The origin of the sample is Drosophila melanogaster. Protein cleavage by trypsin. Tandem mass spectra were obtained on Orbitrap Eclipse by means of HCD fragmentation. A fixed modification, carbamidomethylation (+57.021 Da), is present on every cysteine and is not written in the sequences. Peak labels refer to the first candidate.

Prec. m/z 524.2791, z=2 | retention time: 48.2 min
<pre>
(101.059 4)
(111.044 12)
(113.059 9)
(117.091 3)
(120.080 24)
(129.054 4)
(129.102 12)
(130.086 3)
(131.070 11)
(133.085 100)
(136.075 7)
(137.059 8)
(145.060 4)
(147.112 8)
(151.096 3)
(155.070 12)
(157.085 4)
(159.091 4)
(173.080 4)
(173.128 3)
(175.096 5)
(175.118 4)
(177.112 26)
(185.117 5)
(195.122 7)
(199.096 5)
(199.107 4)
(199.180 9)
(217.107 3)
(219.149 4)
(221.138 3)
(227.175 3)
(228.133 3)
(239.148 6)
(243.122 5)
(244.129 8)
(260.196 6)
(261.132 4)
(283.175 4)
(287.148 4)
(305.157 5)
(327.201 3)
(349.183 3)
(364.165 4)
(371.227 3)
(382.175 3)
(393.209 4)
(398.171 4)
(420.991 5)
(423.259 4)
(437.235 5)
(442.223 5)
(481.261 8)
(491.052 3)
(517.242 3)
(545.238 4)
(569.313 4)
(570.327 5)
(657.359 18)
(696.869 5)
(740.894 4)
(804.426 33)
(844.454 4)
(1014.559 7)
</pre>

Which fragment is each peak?
120.080 (immonium F), 129.102 (y1-H2O+), 130.086 (y1-NH3+), 136.075 (immonium Y), 145.060 (b2+), 147.112 (y1+), 244.129 (b3+), 260.196 (y2+), 364.165 (int(FSF-H2O)), 382.175 (int(FSF)), 398.171 (int(SFY)), 423.259 (y3+), 545.238 (int(FSFY)), 570.327 (y4+), 657.359 (y5+), 804.426 (y6+)

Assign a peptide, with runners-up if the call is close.
SGVFSFYIK [very strong]